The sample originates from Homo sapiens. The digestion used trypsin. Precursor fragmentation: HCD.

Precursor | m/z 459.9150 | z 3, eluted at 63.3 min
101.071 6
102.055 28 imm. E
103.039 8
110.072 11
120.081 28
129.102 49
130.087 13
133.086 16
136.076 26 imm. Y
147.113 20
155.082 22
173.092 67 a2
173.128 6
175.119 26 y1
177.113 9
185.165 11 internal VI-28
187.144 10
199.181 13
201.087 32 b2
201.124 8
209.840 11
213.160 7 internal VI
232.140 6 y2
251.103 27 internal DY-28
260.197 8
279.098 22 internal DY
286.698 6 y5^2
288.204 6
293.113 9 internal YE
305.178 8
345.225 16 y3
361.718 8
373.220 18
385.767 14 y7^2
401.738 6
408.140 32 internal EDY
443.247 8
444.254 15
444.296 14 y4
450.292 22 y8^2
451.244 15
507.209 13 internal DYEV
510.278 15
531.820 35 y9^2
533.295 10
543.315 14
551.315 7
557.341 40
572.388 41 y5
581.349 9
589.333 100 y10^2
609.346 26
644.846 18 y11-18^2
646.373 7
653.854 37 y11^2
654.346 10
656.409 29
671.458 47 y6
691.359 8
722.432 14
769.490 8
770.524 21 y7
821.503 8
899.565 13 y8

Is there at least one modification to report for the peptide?
No, there is none to report.

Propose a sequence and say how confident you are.
AEDYEVVKVIGR (confidence 99%)

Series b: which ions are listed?
b2.

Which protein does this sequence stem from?
Rho-associated protein kinase 1 (ROCK1, Q13464), residues 73 to 84.